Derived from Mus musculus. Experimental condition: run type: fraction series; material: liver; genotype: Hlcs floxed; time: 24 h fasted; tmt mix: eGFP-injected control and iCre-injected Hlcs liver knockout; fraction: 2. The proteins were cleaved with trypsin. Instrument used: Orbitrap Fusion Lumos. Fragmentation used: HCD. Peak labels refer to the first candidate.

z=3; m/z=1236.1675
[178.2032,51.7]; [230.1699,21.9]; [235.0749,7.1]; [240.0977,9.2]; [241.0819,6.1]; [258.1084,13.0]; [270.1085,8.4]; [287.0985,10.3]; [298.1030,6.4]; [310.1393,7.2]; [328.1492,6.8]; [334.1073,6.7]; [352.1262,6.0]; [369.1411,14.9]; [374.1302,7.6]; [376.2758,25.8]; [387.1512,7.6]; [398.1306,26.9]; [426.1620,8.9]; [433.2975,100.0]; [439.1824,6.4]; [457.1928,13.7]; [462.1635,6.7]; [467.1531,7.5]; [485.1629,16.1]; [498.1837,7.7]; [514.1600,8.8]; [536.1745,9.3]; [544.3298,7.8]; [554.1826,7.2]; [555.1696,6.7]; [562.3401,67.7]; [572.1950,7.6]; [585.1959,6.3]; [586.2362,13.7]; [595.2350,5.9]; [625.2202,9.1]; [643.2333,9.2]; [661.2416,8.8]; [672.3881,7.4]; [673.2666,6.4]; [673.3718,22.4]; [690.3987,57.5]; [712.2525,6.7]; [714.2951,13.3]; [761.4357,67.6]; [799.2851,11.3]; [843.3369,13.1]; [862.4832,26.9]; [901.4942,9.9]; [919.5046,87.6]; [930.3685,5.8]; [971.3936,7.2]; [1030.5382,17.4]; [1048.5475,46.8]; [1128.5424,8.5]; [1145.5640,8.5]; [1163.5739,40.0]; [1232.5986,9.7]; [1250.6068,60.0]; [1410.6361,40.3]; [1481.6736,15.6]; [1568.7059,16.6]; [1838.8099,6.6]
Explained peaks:
* 230.1699 = tag ion
* 235.0749 = internal M(ox)S
* 240.0977 = internal EQ-18
* 258.1084 = internal EQ
* 287.0985 = internal GGGD
* 310.1393 = internal PTE-18
* 328.1492 = internal PTE
* 334.1073 = internal GEM(ox)
* 369.1411 = internal EEQ-18
* 376.2758 = y1
* 387.1512 = internal EEQ
* 398.1306 = b5-18
* 433.2975 = y2
* 457.1928 = internal PTEE
* 462.1635 = internal QGEM(ox)
* 485.1629 = b6-18
* 544.3298 = y3-18
* 562.3401 = y3
* 572.1950 = b7-18
* 586.2362 = internal PTEEE
* 643.2333 = b8-18
* 661.2416 = b8
* 672.3881 = y4-18
* 673.3718 = y4-17
* 690.3987 = y4
* 714.2951 = internal PTEEEQ
* 761.4357 = y5
* 862.4832 = y6
* 901.4942 = y7-18
* 919.5046 = y7
* 1030.5382 = y8-18
* 1048.5475 = y8
* 1145.5640 = y9-18
* 1163.5739 = y9
* 1232.5986 = y10-18
* 1250.6068 = y10
* 1410.6361 = y11
* 1481.6736 = y12
* 1568.7059 = y13
Plausible peptides: {"EGGGDSSASSPTEEEQEQGEM(ox)SAC(cam)SDEGTAQEGK(tmt)": "fairly confident, 85%"}
Mass error: -1.2 ppm; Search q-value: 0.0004; Taxon: Mus musculus